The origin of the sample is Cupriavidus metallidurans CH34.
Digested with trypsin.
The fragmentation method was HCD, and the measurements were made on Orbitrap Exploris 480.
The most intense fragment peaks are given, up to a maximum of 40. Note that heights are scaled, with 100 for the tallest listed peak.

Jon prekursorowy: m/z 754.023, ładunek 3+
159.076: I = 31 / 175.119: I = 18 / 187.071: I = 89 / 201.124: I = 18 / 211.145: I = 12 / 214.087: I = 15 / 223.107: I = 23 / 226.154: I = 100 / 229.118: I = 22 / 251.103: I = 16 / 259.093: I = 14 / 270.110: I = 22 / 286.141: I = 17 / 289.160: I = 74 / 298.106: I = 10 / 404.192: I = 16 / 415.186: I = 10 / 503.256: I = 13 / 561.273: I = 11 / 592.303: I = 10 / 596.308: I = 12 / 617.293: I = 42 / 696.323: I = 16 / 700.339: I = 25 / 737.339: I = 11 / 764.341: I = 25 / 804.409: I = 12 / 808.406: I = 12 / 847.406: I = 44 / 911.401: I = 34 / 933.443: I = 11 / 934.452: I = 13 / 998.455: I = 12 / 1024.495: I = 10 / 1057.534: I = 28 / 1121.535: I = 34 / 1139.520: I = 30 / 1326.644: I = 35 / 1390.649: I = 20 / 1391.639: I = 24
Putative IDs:
#1 GEVEETPKPGDPLFM(ox)NVDNR (near certain)
Modifications: oxidation on M15
Formula: C96H150N26O35S
Theoretical neutral mass: 2259.0478 Da
Share of listed intensity explained: 81%
Taxon: Cupriavidus metallidurans
Fragment ions: 159.076: a(2) | 175.119: y(1) | 187.071: b(2) | 201.124: int. EV-CO | 211.145: int. PL | 226.154: int. PK | 229.118: int. EV | 259.093: int. EE | 270.110: int. PGD | 286.141: b(3) | 289.160: y(2) | 404.192: y(3) | 415.186: b(4) | 503.256: y(4) | 561.273: y(9) 2+ | 617.293: y(5) | 700.339: y(6)-CH4SO | 764.341: y(6) | 808.406: y(14) 2+ | 847.406: y(7)-CH4SO | 911.401: y(7) | 1024.495: b(10) | 1057.534: y(9)-CH4SO | 1121.535: y(9) | 1139.520: b(11) | 1326.644: y(12)-CH4SO | 1390.649: y(12)